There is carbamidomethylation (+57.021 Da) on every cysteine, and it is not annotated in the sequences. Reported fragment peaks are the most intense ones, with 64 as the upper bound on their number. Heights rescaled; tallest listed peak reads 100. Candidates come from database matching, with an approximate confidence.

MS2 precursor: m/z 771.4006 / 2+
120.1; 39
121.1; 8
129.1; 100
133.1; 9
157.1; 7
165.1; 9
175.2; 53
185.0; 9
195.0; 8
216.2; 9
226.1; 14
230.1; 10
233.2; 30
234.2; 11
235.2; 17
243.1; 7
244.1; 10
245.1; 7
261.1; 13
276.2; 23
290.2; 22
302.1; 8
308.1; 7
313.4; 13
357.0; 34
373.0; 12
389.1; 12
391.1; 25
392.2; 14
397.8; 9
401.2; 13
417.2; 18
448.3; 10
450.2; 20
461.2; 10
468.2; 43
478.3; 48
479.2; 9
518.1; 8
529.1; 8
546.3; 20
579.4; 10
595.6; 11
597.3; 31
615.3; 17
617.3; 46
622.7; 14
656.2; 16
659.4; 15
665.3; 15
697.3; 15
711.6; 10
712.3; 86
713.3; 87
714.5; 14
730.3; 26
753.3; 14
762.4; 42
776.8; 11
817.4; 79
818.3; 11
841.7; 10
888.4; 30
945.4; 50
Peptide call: [-17.0265]-QLKDEGASLAENKR (prob. 0.99)
Chemical formula: C64H108N20O24
Precursor error: +1.4 ppm
Share of listed intensity explained: 36%
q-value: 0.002
Fragment matches: 157.1 y1-H2O+ | 175.2 y1+ | 417.2 y3+ | 450.2 b4-H2O+ | 468.2 b4+ | 546.3 y4+ | 597.3 b5+ | 617.3 y5+ | 659.4 y12++ | 697.3 a7+ | 730.3 y6+ | 762.4 parent-H2O++ | 817.4 y7+ | 818.3 y7+ isotope | 888.4 y8+ | 945.4 y9+

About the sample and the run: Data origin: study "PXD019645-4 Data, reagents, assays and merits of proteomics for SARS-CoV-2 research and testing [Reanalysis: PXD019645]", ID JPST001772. Cleavage enzyme: trypsin. Spectrometer: Orbitrap Fusion Lumos. Low-resolution MS/MS; allow 0.5 m/z on fragment masses.